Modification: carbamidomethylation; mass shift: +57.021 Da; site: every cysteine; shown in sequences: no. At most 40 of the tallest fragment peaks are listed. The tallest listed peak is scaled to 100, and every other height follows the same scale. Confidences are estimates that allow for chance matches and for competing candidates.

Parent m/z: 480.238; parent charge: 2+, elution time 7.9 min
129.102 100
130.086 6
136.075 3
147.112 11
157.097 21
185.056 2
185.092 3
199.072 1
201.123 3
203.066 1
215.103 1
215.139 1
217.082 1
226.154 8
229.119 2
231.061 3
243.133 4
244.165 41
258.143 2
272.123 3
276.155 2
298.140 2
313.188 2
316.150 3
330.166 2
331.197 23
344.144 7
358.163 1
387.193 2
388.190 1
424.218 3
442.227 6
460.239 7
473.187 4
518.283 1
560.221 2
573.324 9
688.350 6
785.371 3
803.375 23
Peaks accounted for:
147.11 → y1 +K
244.17 → y2 +P
331.20 → y3 +S
460.24 → y4 +E
573.32 → y5 +I
688.35 → y6 +D
803.38 → y7 +D
157.10 → b2 +GV
272.12 → b3 +D
130.09 → y1-17
226.15 → y2-18
313.19 → y3-18
442.23 → y4-18
785.37 → y7-18
129.10 → a2
185.09 → internal SP
199.07 → internal ES-18
201.12 → internal DI-28
203.07 → internal DD-28
215.10 → internal VD
215.14 → internal IE-28
217.08 → internal ES
229.12 → internal DI
231.06 → internal DD
243.13 → internal IE
330.17 → internal IES
344.14 → internal DDI
358.16 → internal DIE
473.19 → internal DDIE
Best match: GVDDIESPK (confident)
PTMs: none
Chemical formula: C40H66N10O17
Calculated monoisotopic mass: 958.4607 Da
Share of listed intensity explained: 93%
Termini: one end was not made by the enzyme
Order not fixed by the main ion series: G1-V2

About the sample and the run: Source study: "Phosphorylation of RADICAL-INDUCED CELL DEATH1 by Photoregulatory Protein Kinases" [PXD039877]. This sample is of Arabidopsis thaliana origin. The study asks which kinases phosphorylate the plant transcriptional co-regulator RCD1 and where. Recombinant GST-RCD1 was phosphorylated in vitro by each of four photoregulatory protein kinases (PPK1-4) or left without kinase, and phosphopeptides were mapped by LC-MS/MS; an in vivo immunoprecipitate of RCD1 from Arabidopsis was also analysed. Conditions of this sample: material: recombinant GST-RCD1 protein; treatment: in vitro kinase assay with GST-PPK2; extract: TiO2 phosphopeptide enrichment. Protease for the digest: trypsin. Fragmentation by HCD; spectra measured on Q Exactive HF.